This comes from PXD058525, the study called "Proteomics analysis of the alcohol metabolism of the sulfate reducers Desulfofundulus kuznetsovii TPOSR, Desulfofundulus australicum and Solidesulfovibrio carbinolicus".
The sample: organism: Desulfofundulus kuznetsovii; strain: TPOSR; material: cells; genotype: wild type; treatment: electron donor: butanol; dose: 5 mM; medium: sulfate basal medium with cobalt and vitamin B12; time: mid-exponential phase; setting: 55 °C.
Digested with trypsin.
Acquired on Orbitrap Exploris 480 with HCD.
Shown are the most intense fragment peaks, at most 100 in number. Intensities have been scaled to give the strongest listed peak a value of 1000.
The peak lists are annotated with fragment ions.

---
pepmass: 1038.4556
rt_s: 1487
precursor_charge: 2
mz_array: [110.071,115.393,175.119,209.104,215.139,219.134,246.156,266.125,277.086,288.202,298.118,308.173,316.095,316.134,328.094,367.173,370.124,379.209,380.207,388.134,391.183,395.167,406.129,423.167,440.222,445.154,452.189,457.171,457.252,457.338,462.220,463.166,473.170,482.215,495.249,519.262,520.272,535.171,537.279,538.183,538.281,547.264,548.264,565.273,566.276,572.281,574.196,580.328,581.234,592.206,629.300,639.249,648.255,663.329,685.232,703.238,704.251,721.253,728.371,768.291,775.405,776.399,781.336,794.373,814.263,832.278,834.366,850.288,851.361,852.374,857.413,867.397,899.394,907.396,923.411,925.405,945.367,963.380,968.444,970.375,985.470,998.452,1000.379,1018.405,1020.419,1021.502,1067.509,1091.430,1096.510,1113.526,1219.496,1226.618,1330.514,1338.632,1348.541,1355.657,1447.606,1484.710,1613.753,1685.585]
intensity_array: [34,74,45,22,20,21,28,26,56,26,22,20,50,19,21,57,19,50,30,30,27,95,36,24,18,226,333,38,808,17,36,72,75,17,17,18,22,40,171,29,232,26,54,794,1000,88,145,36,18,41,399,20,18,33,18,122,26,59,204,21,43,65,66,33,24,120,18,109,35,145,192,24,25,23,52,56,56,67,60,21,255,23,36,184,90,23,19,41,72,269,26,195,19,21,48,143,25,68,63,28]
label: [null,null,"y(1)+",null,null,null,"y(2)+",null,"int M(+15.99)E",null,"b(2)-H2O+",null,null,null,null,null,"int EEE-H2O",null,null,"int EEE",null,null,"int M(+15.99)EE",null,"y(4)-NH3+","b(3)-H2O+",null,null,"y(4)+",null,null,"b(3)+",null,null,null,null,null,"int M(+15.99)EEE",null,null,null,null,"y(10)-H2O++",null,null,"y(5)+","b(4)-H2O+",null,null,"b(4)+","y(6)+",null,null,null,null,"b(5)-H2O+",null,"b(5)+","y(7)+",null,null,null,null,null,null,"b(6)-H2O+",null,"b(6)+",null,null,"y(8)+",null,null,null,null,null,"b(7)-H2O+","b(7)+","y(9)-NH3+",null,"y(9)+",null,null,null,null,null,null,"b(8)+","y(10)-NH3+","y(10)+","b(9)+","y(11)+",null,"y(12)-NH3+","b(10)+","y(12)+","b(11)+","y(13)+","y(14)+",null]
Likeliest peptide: EWM(+15.99)EEELQQEVGDPNAR
Probability: 0.99
Could also be: none found
Mods: oxidation on M3; Formula: C86H130N24O34S; Precursor error: +3.1 ppm; Matched intensity: 48%; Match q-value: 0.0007; Neutral mass: 2074.897 Da; Cleavage: one end was not made by the enzyme